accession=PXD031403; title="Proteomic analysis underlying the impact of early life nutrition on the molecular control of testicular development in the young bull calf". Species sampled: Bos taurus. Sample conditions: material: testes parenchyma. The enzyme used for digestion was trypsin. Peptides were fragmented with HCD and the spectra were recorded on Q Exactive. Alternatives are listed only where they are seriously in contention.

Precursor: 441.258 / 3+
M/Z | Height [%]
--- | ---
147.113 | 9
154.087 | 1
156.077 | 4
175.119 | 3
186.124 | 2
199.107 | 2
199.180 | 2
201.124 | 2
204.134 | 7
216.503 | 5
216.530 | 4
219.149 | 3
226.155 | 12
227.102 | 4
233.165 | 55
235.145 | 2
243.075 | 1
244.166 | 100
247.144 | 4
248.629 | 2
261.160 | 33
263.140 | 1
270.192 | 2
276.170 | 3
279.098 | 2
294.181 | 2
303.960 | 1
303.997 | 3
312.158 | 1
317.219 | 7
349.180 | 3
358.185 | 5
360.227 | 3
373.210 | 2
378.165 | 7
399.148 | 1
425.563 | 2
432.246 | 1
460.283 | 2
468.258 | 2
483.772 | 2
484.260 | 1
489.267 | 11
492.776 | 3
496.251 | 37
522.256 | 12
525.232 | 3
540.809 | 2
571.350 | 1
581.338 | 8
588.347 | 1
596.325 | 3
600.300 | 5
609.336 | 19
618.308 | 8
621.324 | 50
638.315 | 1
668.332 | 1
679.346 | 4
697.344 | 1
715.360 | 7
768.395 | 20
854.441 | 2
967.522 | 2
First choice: IQLLEHQLATR
ID confidence: probable
Theoretical neutral mass: 1320.7514 Da | Bonds covered: 7 of 10 | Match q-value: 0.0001 | Species: Bos taurus | Precursor neutral mass: 1320.752 Da | Residues the ladder does not order: I1-Q2, E5-H6, L8-A9
Identified fragments:
* 276.170 = y2
* 175.119 = y1
* 596.325 = y10-NH3^2
* 967.522 = y8
* 540.809 = y9^2
* 854.441 = y7
* 460.283 = y4
* 484.260 = y8^2
* 588.347 = y5
Probable co-eluting peptide: LFVYDPK/2 at m/z 441.24, with y1 147.113, y2 244.166, b2 261.160, b3 360.227, y4 522.256, y5 621.324, b5 638.315